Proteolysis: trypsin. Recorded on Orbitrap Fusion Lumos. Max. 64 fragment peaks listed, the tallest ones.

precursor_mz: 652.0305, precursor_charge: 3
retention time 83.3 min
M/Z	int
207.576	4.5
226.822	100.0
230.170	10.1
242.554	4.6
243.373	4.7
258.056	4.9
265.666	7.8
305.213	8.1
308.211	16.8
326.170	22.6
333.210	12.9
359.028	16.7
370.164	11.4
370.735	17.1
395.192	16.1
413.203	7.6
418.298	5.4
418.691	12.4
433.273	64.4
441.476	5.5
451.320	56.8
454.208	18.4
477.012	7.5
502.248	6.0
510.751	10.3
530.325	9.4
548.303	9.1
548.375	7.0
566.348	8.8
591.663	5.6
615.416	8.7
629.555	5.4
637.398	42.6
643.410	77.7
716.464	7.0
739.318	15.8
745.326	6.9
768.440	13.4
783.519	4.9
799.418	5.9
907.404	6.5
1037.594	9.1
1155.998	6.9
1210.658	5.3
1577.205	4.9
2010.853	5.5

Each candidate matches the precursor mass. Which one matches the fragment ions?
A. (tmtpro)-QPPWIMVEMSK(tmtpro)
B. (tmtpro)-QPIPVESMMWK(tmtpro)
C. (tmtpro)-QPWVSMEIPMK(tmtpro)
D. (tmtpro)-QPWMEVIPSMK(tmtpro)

It is B, (tmtpro)-QPIPVESMMWK(tmtpro). Count of matched b and y ions: 3 for A, 6 for B, 3 for C and 3 for D.

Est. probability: 99%
What each peak is: y1+ 451.320 | y2+ 637.398 | y3+ 768.440 | b1+ 433.273 | b2+ 530.325 | b3+ 643.410 | b7-H2O+ 1037.594 | a3+ 615.416 | internal PVE 326.170 | internal PVES 413.203 | intact tag 305.213